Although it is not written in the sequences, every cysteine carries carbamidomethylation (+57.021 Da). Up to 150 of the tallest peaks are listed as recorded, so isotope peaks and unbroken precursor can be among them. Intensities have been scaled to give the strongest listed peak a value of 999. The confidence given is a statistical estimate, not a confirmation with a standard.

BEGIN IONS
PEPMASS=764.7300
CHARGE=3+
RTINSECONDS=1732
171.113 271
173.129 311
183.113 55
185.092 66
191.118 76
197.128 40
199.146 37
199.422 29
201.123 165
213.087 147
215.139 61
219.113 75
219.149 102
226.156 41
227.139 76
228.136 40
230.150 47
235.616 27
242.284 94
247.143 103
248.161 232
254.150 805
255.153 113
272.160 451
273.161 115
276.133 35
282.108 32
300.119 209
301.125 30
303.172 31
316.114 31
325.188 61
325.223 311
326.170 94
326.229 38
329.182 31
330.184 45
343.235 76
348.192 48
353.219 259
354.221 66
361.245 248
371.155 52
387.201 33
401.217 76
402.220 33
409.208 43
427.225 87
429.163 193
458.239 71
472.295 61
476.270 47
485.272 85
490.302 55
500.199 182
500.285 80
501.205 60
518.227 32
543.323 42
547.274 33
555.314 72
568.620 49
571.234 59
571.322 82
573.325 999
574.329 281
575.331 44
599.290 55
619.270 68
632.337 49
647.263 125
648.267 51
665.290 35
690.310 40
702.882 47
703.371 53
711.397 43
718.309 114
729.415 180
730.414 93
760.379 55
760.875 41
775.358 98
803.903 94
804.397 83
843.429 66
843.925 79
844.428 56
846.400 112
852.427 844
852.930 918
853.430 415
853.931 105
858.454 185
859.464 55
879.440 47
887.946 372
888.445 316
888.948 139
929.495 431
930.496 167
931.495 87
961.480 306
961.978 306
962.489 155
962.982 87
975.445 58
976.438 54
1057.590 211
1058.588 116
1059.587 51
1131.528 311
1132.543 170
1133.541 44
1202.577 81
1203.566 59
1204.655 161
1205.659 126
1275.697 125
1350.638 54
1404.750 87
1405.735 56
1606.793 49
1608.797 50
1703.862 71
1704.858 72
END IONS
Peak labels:
y2 248.161
y3 361.245
y4 476.270
y5 573.325
y7 729.415
y8 858.454
y9 929.495
y10 1057.590
y11 1204.655
y12 1275.697
y13 1404.750
y14(2+) 760.379
y15 1606.793
y15(2+) 803.903
y16 1703.862
y16(2+) 852.427
y17(2+) 887.946
y18(2+) 961.480
b2 171.113
b3 272.160
y2-18 230.150
y3-18 343.235
y5-18 555.314
y7-18 711.397
y16-18(2+) 843.429
y17-17(2+) 879.440
b3-18 254.150
b4-18 353.219
b5-18 500.285
b6-18 571.322
internal TV-28 173.129
internal TV-18 183.113
internal PS 185.092
internal FA-28 191.118
internal VP 197.128
internal TV 201.123
internal PD 213.087
internal LT 215.139
internal FA 219.113
internal VF-28 219.149
internal VF 247.143
internal PSD-18 282.108
internal PSD 300.119
internal DEA 316.114
internal PDL 326.170
internal KAE 329.182
internal TVF-18 330.184
internal TVF 348.192
internal APSD 371.155
internal PSDE 429.163
internal PSDEA 500.199
b3-18 isotope 255.153
b3 isotope 273.161
internal PSD isotope 301.125
b4-18 isotope 354.221
internal PSDEA isotope 501.205
y5 isotope 574.329
y5 2nd isotope 575.331
y7 isotope 730.414
y14(2+) isotope 760.875
y16-18(2+) isotope 843.925
y16-18(2+) 2nd isotope 844.428
y16(2+) isotope 852.930
y16(2+) 2nd isotope 853.430
y16(2+) 3rd isotope 853.931
y8 isotope 859.464
y17(2+) isotope 888.445
y17(2+) 2nd isotope 888.948
y9 isotope 930.496
y9 2nd isotope 931.495
y18(2+) isotope 961.978
y10 isotope 1058.588
y10 2nd isotope 1059.587
y11 isotope 1205.659
y16 isotope 1704.858
Best hit: GLTVFAPSDEAFKAEGVPDLTK
Estimated confidence: very strong
Mods: none; Error: -0.2 ppm; Backbone bonds with an ion: 18 of 21; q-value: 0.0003; Precursor neutral mass: 2291.168 Da; Residues whose order the peaks leave open: G1-L2, G16-V17, T21-K22

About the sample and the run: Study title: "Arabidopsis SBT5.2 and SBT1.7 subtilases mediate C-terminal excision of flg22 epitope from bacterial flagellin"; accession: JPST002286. The sample: organism: Arabidopsis thaliana; strain: Columbia; material: native 2D gel piece of submerged culture medium; genotype: wild type; medium: B5 liquid medium with 1% sucrose; extract: in-gel Lys-C/trypsin digest; in-gel activity: highest active spot. Proteins were cut into peptides with trypsin. Measured on Q Exactive (HCD).